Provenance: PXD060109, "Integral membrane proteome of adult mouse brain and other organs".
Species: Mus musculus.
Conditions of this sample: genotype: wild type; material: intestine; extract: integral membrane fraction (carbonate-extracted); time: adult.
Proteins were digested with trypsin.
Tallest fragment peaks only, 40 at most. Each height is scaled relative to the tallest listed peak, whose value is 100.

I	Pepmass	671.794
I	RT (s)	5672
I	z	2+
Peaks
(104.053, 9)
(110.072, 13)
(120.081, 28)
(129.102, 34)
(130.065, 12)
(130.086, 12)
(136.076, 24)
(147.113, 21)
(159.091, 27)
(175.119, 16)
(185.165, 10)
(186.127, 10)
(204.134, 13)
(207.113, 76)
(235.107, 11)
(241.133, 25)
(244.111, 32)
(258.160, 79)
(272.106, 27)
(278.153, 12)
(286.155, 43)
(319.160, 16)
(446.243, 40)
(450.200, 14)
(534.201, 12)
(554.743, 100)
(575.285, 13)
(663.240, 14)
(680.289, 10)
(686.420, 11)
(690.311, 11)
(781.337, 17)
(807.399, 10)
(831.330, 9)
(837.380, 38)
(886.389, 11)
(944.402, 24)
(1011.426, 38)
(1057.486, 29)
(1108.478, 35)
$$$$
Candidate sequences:
#1 SFPC[Propionamide]FDEPAMK [probable]
Formula: C60H87N13O18S2
Calculated mass: 1341.5733 Da
Explained intensity: 57%
Bond coverage: 8 of 10
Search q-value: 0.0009
Organism: Mus musculus
Precursor neutral mass: 1341.573 Da
Order taken from the database: S1-F2, P8-A9
Fragment annotation: 554.743 [y9++] | 207.113 [a2] | 446.243 [y4] | 837.380 [y7] | 1011.426 [y8] | 1108.478 [y9] | 129.102 [y1-H2O] | 244.111 [internal-PC[Propionamide]-CO] | 120.081 [imm F] | 272.106 [internal-PC[Propionamide]] | 147.113 [y1] | 663.240 [internal-PC[Propionamide]FDE] | 575.285 [y5] | 278.153 [y2] | 534.201 [internal-PC[Propionamide]FD] | 130.086 [y1-NH3] | 690.311 [y6] | 235.107 [b2] | 104.053 [imm M]